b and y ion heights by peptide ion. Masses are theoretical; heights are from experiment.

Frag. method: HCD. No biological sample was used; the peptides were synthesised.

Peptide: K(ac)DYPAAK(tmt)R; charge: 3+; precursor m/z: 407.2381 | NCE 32
peak 467.787 / 100 y6++, peak 525.301 / 82 y7++, peak 386.256 / 62 y5++,
peak 286.140 / 15 b2, peak 175.119 / 6 y1, peak 337.729 / 5 y4++,
peak 449.203 / 5 b3, peak 302.211 / 3 y3++, peak 771.504 / 1 y5

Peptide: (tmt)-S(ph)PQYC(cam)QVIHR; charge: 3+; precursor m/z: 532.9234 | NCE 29
peak 622.280 / 100 b3, peak 425.262 / 72 y3, peak 524.330 / 66 y4,
peak 652.389 / 58 y5, peak 785.343 / 43 b4, peak 812.420 / 39 y6,
peak 175.119 / 35 y1, peak 312.178 / 30 y2, peak 397.169 / 30 b1,
peak 488.245 / 27 y7++, peak 406.713 / 23 y6++, peak 975.483 / 17 y7,
peak 600.801 / 14 y9++, peak 945.374 / 8 b5, peak 1073.432 / 8 b6,
peak 156.593 / 5 y2++, peak 213.135 / 5 y3++, peak 1172.501 / 4 b7,
peak 326.698 / 2 y5++, peak 711.826 / 2 b9++

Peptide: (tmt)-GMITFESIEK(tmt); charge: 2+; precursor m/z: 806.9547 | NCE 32
peak 376.276 / 100 y1, peak 418.232 / 93 b2, peak 531.316 / 77 b3,
peak 705.434 / 67 y4, peak 505.318 / 60 y2, peak 1082.593 / 60 y7,
peak 908.475 / 58 b6, peak 632.364 / 53 b4, peak 995.507 / 42 b7,
peak 834.477 / 37 y5, peak 981.545 / 37 y6, peak 287.192 / 33 b1,
peak 779.432 / 33 b5, peak 1237.634 / 30 b9, peak 618.402 / 23 y3,
peak 1195.677 / 23 y8, peak 1108.591 / 19 b8, peak 1326.718 / 7 y9

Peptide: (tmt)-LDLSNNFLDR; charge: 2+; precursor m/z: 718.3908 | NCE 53
peak 175.119 / 100 y1, peak 458.281 / 78 b2, peak 343.254 / 21 b1,
peak 571.365 / 14 b3, peak 658.397 / 11 b4, peak 772.440 / 10 b5,
peak 290.146 / 7 y2, peak 403.230 / 3 y3, peak 886.483 / 3 b6,
peak 550.298 / 2 y4, peak 978.500 / 2 y8

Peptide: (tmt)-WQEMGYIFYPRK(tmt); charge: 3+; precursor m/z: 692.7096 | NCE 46
peak 861.413 / 100 b5, peak 376.276 / 73 y1, peak 673.351 / 69 b3,
peak 1024.476 / 59 b6, peak 544.308 / 35 b2, peak 416.250 / 34 b1,
peak 804.391 / 31 b4, peak 629.430 / 24 y3, peak 1272.730 / 24 y8,
peak 939.561 / 19 y5, peak 1052.645 / 16 y6, peak 1137.560 / 14 b7,
peak 792.493 / 12 y4, peak 1215.709 / 10 y7, peak 1532.813 / 10 y10,
peak 1403.771 / 8 y9, peak 315.218 / 5 y3++, peak 1660.872 / 5 y11

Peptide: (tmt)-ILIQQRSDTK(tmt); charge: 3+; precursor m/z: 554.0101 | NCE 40
peak 456.338 / 100 b2, peak 477.323 / 96 y2, peak 592.350 / 82 y3,
peak 376.276 / 73 y1, peak 343.254 / 67 b1, peak 569.422 / 64 b3,
peak 679.382 / 53 y4, peak 659.388 / 40 y9++, peak 697.481 / 27 b4,
peak 602.846 / 16 y8++, peak 491.324 / 11 b6++, peak 546.304 / 7 y7++,
peak 642.877 / 7 b9++, peak 825.540 / 7 b5, peak 534.840 / 4 b7++,
peak 1183.700 / 2 b8

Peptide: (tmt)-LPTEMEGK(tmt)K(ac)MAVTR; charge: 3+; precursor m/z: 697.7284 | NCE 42
peak 343.254 / 100 b1, peak 175.119 / 52 y1, peak 874.965 / 29 y13++,
peak 670.397 / 20 b4, peak 581.352 / 17 y8++, peak 446.272 / 13 y4,
peak 276.167 / 11 y2, peak 711.394 / 10 y10++, peak 577.313 / 9 y5,
peak 747.418 / 9 y6, peak 672.883 / 8 b8++, peak 757.936 / 8 b9++,
peak 801.438 / 7 b5, peak 375.235 / 6 y3, peak 541.355 / 6 b3,
peak 823.457 / 6 b10++, peak 826.439 / 6 y12++, peak 552.842 / 5 y7++,
peak 645.874 / 5 y9++, peak 1161.698 / 5 y8, peak 775.915 / 4 y11++,
peak 930.480 / 3 b6, peak 1290.740 / 3 y9, peak 440.307 / 2 b2

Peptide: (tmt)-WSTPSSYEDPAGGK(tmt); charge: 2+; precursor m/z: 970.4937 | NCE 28
peak 658.409 / 100 y5, peak 1282.579 / 56 b9, peak 604.329 / 25 b3,
peak 1336.658 / 18 y11, peak 416.250 / 13 b1, peak 503.282 / 11 b2,
peak 773.435 / 8 y6, peak 490.319 / 7 y3, peak 376.276 / 6 y1,
peak 1167.552 / 6 b8, peak 1524.738 / 6 y13, peak 433.297 / 5 y2,
peak 788.414 / 3 b5, peak 875.446 / 3 b6, peak 902.478 / 3 y7,
peak 1038.509 / 3 b7, peak 1437.706 / 3 y12, peak 1450.669 / 3 b11

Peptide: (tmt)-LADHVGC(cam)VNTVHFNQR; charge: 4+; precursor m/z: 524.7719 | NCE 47
peak 529.318 / 100 b3, peak 333.692 / 31 b4++, peak 564.289 / 25 y4,
peak 666.377 / 21 b4, peak 701.348 / 21 y5, peak 411.737 / 14 b6++,
peak 175.119 / 12 y1, peak 414.291 / 12 b2, peak 343.254 / 11 b1,
peak 417.220 / 9 y3, peak 491.753 / 8 b7++, peak 383.226 / 7 b5++,
peak 351.178 / 5 y5++, peak 800.416 / 5 y6, peak 303.178 / 4 y2,
peak 1015.507 / 4 y8, peak 765.446 / 3 b5, peak 901.464 / 3 y7,
peak 598.308 / 2 b9++, peak 822.467 / 2 b6, peak 641.323 / 1 b15+++,
peak 1114.575 / 1 y9

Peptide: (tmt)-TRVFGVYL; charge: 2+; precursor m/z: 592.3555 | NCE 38
peak 295.165 / 100 y2, peak 526.808 / 76 b7++, peak 445.276 / 75 b6++,
peak 889.546 / 58 b6, peak 395.742 / 56 b5++, peak 790.477 / 30 b5,
peak 132.102 / 28 y1, peak 1052.609 / 11 b7, peak 367.232 / 10 b4++,
peak 487.319 / 8 b2, peak 733.456 / 5 b4, peak 853.493 / 4 y7,
peak 331.218 / 3 b1, peak 586.387 / 3 b3

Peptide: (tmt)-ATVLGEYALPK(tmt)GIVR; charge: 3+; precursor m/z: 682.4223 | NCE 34
peak 800.472 / 100 b6, peak 898.604 / 79 y6, peak 175.119 / 56 y1,
peak 1034.572 / 52 b8, peak 501.323 / 42 b3, peak 614.407 / 42 b4,
peak 449.805 / 40 y6++, peak 623.398 / 36 y9++, peak 671.429 / 35 b5,
peak 963.535 / 35 b7, peak 801.487 / 33 b11++, peak 936.074 / 31 b14++,
peak 873.030 / 29 y14++, peak 301.207 / 27 b1, peak 772.972 / 27 y12++,
peak 716.430 / 25 y11++, peak 1431.852 / 24 y11, peak 1011.688 / 18 y7,
peak 402.255 / 17 b2, peak 506.347 / 17 y7++, peak 822.506 / 17 y13++,
peak 1147.656 / 17 b9, peak 886.540 / 16 b13++, peak 1082.725 / 13 y8,
peak 1245.788 / 13 y9, peak 444.293 / 12 y4, peak 829.998 / 12 b12++,
peak 1544.936 / 12 y12, peak 1374.831 / 7 y10, peak 541.866 / 6 y8++,
peak 274.187 / 5 y2, peak 687.919 / 5 y10++

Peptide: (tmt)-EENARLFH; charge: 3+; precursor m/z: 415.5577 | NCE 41
peak 156.077 / 100 y1, peak 415.222 / 67 b5++, peak 602.298 / 41 b3,
peak 359.213 / 34 b1, peak 488.255 / 33 b2, peak 673.335 / 31 b4,
peak 303.145 / 11 y2, peak 471.764 / 7 b6++, peak 757.410 / 7 y6,
peak 886.453 / 5 y7, peak 416.229 / 4 y3, peak 643.367 / 3 y5